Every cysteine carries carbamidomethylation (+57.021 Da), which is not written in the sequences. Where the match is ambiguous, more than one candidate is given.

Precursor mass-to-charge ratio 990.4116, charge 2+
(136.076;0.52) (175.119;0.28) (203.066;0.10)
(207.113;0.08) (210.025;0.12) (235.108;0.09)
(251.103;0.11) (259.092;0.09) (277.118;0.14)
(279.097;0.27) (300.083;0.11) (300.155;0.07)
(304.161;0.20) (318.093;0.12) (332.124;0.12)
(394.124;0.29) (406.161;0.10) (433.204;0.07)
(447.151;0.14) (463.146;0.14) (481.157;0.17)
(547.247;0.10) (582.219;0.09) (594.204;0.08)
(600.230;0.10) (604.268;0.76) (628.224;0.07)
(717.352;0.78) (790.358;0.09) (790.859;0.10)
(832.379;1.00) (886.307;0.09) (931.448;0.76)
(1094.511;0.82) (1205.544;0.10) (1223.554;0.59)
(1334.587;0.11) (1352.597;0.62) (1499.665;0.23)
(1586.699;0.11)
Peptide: YDDSFEEYVDLGNEER, high
Molecular formula: C85H118N20O35 | Explained intensity: 92% | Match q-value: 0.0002 | Species: Porites lobata | Neutral mass: 1978.809 Da | Residues the ladder does not order: Y1-D2
Annotation: 136.076 is imm. Y, 175.119 is y1, 203.066 is internal DS, 207.113 is internal SF-CO, 235.108 is internal SF, 251.103 is a2, 259.092 is internal EE, 277.118 is internal FE, 279.097 is b2, 300.083 is internal DDS-H2O, 304.161 is y2, 318.093 is internal DDS, 394.124 is b3, 406.161 is internal FEE, 433.204 is y3, 463.146 is b4-H2O, 481.157 is b4, 547.247 is y4, 600.230 is a5, 604.268 is y5, 628.224 is b5, 717.352 is y6, 832.379 is y7, 886.307 is b7, 931.448 is y8, 1094.511 is y9, 1205.544 is y10-H2O, 1223.554 is y10, 1334.587 is y11-H2O, 1352.597 is y11, 1499.665 is y12, 1586.699 is y13

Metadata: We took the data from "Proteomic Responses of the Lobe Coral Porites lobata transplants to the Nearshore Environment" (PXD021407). The sample was prepared from Porites lobata. The sample: material: coral fragment; extract: host S9 post-mitochondrial protein fraction, tryptic digest. Cleavage enzyme: trypsin. MS2 spectra: HCD, acquired on Q Exactive.